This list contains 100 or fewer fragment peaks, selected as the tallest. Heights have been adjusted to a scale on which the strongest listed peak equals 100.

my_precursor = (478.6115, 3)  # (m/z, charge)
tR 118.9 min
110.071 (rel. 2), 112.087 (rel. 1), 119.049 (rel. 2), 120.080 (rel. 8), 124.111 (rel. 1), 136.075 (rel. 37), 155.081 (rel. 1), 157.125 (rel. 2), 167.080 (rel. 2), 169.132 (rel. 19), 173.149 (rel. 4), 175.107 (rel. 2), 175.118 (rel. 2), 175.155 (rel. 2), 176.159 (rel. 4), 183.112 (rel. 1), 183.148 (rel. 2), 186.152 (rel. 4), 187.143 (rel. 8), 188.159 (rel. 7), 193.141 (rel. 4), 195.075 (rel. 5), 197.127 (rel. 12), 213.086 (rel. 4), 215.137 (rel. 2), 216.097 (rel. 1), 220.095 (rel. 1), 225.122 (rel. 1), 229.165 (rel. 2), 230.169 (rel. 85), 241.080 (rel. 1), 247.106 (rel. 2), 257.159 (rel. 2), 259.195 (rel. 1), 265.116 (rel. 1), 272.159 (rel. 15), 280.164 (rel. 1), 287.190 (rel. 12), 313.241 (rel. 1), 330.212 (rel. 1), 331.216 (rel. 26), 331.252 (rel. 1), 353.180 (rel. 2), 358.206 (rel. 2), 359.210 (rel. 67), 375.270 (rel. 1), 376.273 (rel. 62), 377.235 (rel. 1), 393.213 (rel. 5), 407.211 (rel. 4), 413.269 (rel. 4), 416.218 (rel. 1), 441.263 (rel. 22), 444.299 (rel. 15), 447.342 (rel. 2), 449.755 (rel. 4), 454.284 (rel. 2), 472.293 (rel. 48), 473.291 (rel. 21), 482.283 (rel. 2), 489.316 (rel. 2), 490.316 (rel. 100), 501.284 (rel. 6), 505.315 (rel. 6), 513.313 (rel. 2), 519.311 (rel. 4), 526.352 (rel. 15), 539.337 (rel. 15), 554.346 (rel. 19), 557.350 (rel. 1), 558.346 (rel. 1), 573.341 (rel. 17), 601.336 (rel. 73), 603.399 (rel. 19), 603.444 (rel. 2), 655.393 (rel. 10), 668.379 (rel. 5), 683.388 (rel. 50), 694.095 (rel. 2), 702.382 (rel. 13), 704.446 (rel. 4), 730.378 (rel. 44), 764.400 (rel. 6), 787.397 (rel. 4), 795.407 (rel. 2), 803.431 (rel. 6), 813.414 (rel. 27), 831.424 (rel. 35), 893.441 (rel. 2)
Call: (tmt)-ELEETLNK(tmt)
Reliability: confident, 99%
Modified residues: a TMT 6/10/11-plex tag on the N-terminus and a TMT 6/10/11-plex tag on K8
Calculated mass: 1432.8179 Da
Error: -3.6 ppm
Share of listed intensity explained: 65%
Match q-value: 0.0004
Ions assigned:
187.143 TL-CO internal
197.127 TL-H2O internal
215.137 TL internal
230.169 tag ion
331.216 a1
359.210 b1
376.273 y1
444.299 a2
454.284 b2-H2O
472.293 b2
473.291 y2-NH3
490.316 y2
573.341 a3
601.336 b3
603.399 y3
702.382 a4
704.446 y4
730.378 b4
803.431 a5
813.414 b5-H2O
831.424 b5

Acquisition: Organisms in this study: Mus musculus and Rattus norvegicus. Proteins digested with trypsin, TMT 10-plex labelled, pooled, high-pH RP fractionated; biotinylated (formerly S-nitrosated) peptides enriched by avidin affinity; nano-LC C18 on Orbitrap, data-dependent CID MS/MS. Digestion of the proteins employed trypsin. Instrument = Q Exactive HF.